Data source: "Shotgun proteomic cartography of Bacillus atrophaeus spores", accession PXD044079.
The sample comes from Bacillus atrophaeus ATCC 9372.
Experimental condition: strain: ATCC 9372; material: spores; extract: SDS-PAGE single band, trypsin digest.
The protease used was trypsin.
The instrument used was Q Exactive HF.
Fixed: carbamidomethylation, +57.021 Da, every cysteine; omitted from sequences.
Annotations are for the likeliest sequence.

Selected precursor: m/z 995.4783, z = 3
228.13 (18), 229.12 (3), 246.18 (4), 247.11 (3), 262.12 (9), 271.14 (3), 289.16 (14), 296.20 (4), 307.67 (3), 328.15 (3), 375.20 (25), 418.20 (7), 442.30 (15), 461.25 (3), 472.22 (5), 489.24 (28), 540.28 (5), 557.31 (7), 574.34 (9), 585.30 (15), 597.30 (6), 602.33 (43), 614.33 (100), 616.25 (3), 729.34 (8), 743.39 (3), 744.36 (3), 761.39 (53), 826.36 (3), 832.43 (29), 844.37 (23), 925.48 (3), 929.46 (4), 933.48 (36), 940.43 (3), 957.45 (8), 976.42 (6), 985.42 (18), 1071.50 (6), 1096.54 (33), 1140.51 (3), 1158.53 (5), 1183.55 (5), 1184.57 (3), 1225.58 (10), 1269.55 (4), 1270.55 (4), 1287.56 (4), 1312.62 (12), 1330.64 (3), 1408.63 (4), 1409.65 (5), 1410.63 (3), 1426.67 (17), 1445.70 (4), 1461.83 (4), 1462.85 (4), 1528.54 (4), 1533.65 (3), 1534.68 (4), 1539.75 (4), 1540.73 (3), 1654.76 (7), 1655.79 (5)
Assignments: 228.13 [b2]; 229.12 [int LD]; 262.12 [int FN]; 289.16 [y2]; 307.67 [y5^2]; 328.15 [int PET]; 375.20 [b3]; 418.20 [y3]; 461.25 [a4]; 472.22 [b4-NH3]; 489.24 [b4]; 574.34 [a5]; 585.30 [b5-NH3]; 597.30 [y5-NH3]; 602.33 [b5]; 614.33 [y5]; 744.36 [y6-NH3]; 761.39 [y6]; 832.43 [y7]; 933.48 [y8]; 1096.54 [y9]; 1183.55 [y21-NH3^2]; 1225.58 [y10]; 1312.62 [y11]; 1426.67 [y12]; 1445.70 [b13]; 1539.75 [y13]; 1654.76 [y14]; 1655.79 [b15-NH3]
Top hit: NLFNIPETSSNLDINSEYTAFPVENR - 0.99
Modified residues: none
Monoisotopic mass: 2983.4199 Da
Cleavages seen: 16 of 25
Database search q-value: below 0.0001
Protein: Global transcriptional regulator CodY (codY, A0ABM5LW92)
Residues: 78-103
Organism: Bacillus atrophaeus
Residues the ladder does not order: N1-L2, P6-L12, P22-V23, N25-R26